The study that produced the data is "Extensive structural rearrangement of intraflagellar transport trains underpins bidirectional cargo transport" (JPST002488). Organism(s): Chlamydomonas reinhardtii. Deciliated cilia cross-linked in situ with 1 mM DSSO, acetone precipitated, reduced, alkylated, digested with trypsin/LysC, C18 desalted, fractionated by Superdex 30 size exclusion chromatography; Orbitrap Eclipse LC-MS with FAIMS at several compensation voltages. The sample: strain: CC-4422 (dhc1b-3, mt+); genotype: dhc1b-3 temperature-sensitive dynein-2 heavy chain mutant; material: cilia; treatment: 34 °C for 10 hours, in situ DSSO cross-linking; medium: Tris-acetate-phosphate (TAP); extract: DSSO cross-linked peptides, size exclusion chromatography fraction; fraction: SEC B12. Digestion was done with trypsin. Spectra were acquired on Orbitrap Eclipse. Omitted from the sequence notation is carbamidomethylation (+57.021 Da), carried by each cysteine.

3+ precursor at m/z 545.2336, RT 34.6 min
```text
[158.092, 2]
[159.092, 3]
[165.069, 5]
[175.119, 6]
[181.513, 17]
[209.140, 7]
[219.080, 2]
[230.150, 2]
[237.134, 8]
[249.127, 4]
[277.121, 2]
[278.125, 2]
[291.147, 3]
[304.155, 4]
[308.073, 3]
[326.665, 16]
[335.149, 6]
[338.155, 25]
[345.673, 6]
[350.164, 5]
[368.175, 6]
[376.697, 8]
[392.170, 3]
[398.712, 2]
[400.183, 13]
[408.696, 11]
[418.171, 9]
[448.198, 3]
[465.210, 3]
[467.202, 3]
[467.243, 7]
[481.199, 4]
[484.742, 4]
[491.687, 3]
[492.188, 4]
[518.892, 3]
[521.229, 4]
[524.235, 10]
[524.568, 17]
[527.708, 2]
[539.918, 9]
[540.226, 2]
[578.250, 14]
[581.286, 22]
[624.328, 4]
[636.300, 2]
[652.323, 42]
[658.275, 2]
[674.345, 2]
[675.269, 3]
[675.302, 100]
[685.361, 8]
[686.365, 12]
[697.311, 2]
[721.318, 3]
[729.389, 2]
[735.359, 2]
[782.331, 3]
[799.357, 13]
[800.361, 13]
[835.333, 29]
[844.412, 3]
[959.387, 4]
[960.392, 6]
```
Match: HVMVNAM(+15.99)CPGWCR, 0.99
Modified residues: oxidation on M7
Share of listed intensity explained: 66%
Bond coverage: 11 of 12
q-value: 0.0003
Taxon: Chlamydomonas reinhardtii
Neutral mass: 1632.679 Da
Order taken from the database: H1-V2
Peak labels: y1 at 175.12, y2 at 335.15, y3 at 521.23, y4 at 578.25, y5 at 675.30, y5++ at 338.16, y6 at 835.33, y6++ at 418.17, y7++ at 491.69, b2 at 237.13, b3 at 368.18, b4 at 467.24, b5 at 581.29, b5++ at 291.15, b6 at 652.32, b6++ at 326.67, b7 at 799.36, b7++ at 400.18, b8 at 959.39, y1-NH3 at 158.09, y5-NH3 at 658.28, b3-H2O at 350.16, b7-CH4SO at 735.36, b7-NH3 at 782.33, a2 at 209.14, a6 at 624.33, int(AM(+15.99)) at 219.08, int(M(+15.99)C) at 308.07, imm W at 159.09